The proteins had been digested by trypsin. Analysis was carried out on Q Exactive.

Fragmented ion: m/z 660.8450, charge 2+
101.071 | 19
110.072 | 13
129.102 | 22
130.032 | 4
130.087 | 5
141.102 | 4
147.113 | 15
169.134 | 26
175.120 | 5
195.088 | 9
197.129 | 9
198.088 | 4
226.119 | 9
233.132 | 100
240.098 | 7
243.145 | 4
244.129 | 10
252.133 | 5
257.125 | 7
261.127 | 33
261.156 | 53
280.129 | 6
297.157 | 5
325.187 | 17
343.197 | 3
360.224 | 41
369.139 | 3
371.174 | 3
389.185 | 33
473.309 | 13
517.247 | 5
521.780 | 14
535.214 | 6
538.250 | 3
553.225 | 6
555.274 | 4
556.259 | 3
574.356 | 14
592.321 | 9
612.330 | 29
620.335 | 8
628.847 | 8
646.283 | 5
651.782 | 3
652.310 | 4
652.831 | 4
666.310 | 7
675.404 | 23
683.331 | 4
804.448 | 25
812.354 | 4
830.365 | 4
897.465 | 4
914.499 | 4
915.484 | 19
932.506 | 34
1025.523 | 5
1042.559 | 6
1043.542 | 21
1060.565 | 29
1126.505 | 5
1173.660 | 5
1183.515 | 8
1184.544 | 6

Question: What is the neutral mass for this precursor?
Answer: Using (m/z − 1.00728) × 2, the mass is 1319.675 Da.

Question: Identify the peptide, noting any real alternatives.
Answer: M(+15.99)LQQETTIVNK 99%

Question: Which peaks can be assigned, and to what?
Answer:
Imm-Q 101.071
y1-H2O 129.102
y1-NH3 130.087
y1 147.113
b2-CH4SO 197.129
a2 233.132
y2-H2O 243.145
y2-NH3 244.129
int. QQ 257.125
b2 261.127
y2 261.156
b3-CH4SO 325.187
y3-NH3 343.197
y3 360.224
b3-H2O 371.174
b3 389.185
y4 473.309
b4 517.247
y9-H2O++ 521.780
y5 574.356
precursor-CH4SO++ 628.847
b5 646.283
y6 675.404
y7 804.448
b7-H2O 830.365
b8-CH4SO 897.465
y8-H2O 914.499
y8-NH3 915.484
y8 932.506
y9-H2O 1042.559
y9-NH3 1043.542
y9 1060.565

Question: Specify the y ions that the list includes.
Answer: y1, y2, y3, y4, y5, y6, y7, y8 and y9.

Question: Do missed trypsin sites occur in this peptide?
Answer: Missed cleavages: none.